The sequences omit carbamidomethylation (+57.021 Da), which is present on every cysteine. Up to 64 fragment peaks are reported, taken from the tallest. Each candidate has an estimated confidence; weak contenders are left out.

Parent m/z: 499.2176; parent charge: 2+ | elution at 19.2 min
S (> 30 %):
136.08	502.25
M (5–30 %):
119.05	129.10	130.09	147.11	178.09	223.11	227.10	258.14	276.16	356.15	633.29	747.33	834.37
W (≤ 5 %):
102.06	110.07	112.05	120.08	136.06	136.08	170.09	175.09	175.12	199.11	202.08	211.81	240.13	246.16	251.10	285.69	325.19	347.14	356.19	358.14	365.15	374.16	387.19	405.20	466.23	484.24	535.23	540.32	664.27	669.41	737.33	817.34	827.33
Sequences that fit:
- YSNMPEEK 99%
Mods: none | Chemical formula: C42H64N10O16S | Intensity explained: 83% | Bonds covered: 7 of 7 | Measured neutral mass: 996.421 Da | Cleavage: one end was not made by the enzyme
Assigned peaks:
136.08: imm(Y)
502.25: y4
223.11: a2
129.10: y1-H2O
834.37: y7
276.16: y2
747.33: y6
356.15: internal PEE
147.11: y1
130.09: y1-NH3
258.14: y2-H2O
633.29: y5
227.10: internal PE
251.10: b2
817.34: y7-NH3
202.08: internal SN
365.15: b3
484.24: y4-H2O
199.11: internal PE-CO
102.06: imm(E)
387.19: y3-H2O
347.14: b3-H2O
405.20: y3
358.14: internal MPE

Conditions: This one is from Clostridioides difficile 630. Sample conditions: strain: 630; material: spores; extract: total spore proteins, urea 8 M. Protein cleavage by trypsin. MS/MS on Q Exactive HF, fragmentation by HCD.